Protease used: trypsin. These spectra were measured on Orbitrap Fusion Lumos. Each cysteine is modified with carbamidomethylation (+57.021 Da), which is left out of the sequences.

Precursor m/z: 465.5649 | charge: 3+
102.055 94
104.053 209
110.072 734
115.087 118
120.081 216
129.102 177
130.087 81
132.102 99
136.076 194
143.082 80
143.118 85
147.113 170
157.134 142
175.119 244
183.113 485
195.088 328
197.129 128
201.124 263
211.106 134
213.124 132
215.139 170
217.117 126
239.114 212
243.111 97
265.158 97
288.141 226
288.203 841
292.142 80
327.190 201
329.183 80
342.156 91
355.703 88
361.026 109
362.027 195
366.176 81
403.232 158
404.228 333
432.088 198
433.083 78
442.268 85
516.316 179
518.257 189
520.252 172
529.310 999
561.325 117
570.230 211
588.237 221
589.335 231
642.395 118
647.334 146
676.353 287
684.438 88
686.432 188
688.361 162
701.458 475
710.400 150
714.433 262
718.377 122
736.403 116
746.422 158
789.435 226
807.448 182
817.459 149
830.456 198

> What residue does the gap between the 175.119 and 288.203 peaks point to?
Gap of 113.084 observed, consistent with residue mass 113.084 for leucine or isoleucine (L/I).

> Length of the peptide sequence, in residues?
Number of residues: 12.

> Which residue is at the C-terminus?
R (arginine).

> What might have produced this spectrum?
HTSFDPGHIDIR (0.99)

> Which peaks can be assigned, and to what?
* 110.072 = immonium H
* 120.081 = immonium F
* 175.119 = y1
* 239.114 = b2
* 288.203 = y2
* 292.142 = internal-PGH
* 327.190 = y5++
* 355.703 = y6++
* 366.176 = internal-HID
* 403.232 = y3
* 404.228 = y7++
* 516.316 = y4
* 520.252 = internal-PGHID
* 570.230 = b5-H2O
* 588.237 = b5
* 710.400 = y6
* 789.435 = y7-H2O
* 807.448 = y7

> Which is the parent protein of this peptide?
Acetyl-coenzyme A synthetase (acsA, Q9KV59), residues 57 to 68.

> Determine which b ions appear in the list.
b2 and b5.

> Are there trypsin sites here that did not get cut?
No.

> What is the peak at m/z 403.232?
Peak at m/z 403.232, assigned y3: the last 3 residues (DIR), charge 1+.